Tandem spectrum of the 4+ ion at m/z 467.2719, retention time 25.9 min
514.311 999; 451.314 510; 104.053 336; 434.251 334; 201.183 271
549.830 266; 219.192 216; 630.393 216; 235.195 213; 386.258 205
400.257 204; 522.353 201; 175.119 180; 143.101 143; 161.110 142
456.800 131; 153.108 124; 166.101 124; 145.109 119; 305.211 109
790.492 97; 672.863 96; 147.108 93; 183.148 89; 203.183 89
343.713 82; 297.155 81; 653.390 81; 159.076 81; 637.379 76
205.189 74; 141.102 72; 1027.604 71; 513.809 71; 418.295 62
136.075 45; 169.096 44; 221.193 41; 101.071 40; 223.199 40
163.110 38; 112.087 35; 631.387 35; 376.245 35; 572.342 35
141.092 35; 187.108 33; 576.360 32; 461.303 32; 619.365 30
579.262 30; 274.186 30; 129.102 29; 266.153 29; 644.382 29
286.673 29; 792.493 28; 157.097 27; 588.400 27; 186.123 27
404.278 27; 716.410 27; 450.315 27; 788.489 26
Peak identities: 451.31 -> y1 +K[+304.2054], 522.35 -> y2 +A, 637.38 -> y3 +D, 343.71 -> b3²⁺ +[+304.2054]-RQP, 400.26 -> b4²⁺ +I, 456.80 -> b5²⁺ +L, 514.31 -> b6²⁺ +D, 549.83 -> b7²⁺ +A, 672.86 -> b9²⁺ +MD, 619.37 -> y3-H2O, 572.34 -> b2-NH3, 286.67 -> b2-NH3²⁺, 101.07 -> imm(Q), 104.05 -> imm(M), 112.09 -> imm(R-NH3), 305.21 -> intact tag
Proposed peptide: [+304.2054]-RQPILDAMDAK[+304.2054]
Conf.: high
Mods: an iTRAQ 8-plex tag on the N-terminus and an iTRAQ 8-plex tag on K11
Elemental formula: C67[13C]14H140N22[15N]2O23S
Calculated monoisotopic mass: 1865.0654 Da
Backbone bonds with an ion: 8 of 10
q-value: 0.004
Taxon: Ctenopharyngodon idella
Measured neutral mass: 1865.058 Da

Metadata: Peptides were produced with trypsin as the protease. MS/MS acquired on Q Exactive.